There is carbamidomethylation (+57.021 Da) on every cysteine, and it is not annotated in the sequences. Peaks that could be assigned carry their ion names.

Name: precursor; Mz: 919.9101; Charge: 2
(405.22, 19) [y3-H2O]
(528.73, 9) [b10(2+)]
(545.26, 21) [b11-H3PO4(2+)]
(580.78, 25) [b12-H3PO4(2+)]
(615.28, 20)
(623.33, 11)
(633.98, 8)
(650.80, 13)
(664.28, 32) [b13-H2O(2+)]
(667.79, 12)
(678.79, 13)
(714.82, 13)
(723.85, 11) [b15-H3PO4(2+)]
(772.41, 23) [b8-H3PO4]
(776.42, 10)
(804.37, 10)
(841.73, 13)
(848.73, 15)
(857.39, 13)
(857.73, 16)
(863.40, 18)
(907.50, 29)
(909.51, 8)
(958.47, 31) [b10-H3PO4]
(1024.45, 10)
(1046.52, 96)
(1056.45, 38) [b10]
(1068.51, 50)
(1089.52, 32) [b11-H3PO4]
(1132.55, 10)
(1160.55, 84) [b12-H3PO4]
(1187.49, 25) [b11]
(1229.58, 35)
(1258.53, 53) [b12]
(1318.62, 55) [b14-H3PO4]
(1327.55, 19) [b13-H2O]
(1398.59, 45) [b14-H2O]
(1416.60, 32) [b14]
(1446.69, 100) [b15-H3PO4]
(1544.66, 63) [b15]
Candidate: YAGALRAS[Phospho]GEMASAQYI (low, 40%)

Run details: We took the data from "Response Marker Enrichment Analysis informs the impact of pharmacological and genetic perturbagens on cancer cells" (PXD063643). Taxonomy: Homo sapiens. This study builds and validates an enrichment method, Response Marker Enrichment Analysis, for inferring the effects of drugs on cancer cells from proteomics data. In this phosphoproteomics set, three acute myeloid leukaemia cell lines (P31/FUJ, MV4-11, HL-60) were treated with cytarabine for 2, 6 or 24 hours or left as controls, in triplicate, to build compound activity marker signatures. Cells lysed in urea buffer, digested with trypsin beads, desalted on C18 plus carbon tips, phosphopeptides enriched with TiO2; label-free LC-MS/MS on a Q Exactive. Sample details: strain: HL-60; material: acute myeloid leukaemia cell line cells; health: acute myeloid leukaemia; treatment: cytarabine; dose: 2 µM; time: 2 h; extract: phosphopeptide enrichment (TiO2). Enzyme used for proteolysis: trypsin. Run on Q Exactive.